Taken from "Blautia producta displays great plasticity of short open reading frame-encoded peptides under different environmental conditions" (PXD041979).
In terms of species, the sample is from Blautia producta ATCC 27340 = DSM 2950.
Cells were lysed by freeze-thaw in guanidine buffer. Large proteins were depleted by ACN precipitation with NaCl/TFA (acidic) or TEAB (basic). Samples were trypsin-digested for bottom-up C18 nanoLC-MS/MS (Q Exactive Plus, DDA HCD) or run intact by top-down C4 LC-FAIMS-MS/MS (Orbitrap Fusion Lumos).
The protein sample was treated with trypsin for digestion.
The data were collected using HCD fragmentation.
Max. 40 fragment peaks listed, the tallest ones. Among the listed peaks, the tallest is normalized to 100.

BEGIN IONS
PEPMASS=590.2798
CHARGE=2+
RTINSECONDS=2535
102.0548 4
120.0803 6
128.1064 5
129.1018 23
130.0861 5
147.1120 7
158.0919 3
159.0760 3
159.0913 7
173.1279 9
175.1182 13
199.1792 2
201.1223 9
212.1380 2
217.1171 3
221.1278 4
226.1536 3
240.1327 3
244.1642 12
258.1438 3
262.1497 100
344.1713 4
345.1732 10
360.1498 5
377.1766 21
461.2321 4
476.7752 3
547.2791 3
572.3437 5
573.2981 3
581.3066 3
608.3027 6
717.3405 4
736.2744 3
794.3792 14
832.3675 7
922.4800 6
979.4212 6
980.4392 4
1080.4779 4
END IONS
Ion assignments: 102.05: immonium E, 120.08: immonium F, 129.10: y1-H2O, 130.09: y1-NH3, 147.11: y1, 173.13: a2, 201.12: b2, 226.15: y2-H2O, 244.16: y2, 717.34: y6, 832.37: y7, 1080.48: y9
Leading candidate: VTFDTEQDPK, confident
Modifications: none | Matched intensity: 27% | Cleavages seen: 6 of 9 | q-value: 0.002 | Measured neutral mass: 1178.545 Da | Stretches of unproven order: T5-D8
Apparently also in the isolation window: GTVKWFNAEK (2+), giving 159.08: b2, 258.14: b3, 461.23: y4, 608.30: y5, 794.38: y6